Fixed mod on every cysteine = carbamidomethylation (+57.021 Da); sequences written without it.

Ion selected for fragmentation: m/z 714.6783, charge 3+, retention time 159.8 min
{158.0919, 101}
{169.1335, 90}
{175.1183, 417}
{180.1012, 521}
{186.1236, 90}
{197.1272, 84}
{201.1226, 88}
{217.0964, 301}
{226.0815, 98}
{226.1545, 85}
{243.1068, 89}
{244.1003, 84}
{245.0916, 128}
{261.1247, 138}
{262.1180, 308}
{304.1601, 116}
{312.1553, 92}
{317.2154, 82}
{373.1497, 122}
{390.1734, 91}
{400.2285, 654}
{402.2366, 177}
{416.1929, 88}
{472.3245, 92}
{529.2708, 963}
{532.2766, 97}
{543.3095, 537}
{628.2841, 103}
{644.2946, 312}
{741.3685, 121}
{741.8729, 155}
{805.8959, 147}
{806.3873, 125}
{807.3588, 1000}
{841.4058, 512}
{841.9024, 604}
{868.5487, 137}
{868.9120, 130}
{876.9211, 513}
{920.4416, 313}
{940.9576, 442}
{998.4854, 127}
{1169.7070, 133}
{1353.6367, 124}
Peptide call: no confident match
Measured neutral mass: 2141.013 Da

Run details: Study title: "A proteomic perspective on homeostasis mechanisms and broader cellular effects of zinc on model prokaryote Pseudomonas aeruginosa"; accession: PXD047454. The sample derives from Pseudomonas aeruginosa PAO1. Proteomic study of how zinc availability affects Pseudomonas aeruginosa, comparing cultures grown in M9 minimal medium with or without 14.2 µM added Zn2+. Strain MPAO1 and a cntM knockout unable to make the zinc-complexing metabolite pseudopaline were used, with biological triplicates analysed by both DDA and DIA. The sample: material: cells; medium: M9 minimal medium; time: 16 h (mid-log phase). Proteolysis was carried out with trypsin. The instrument was Q Exactive.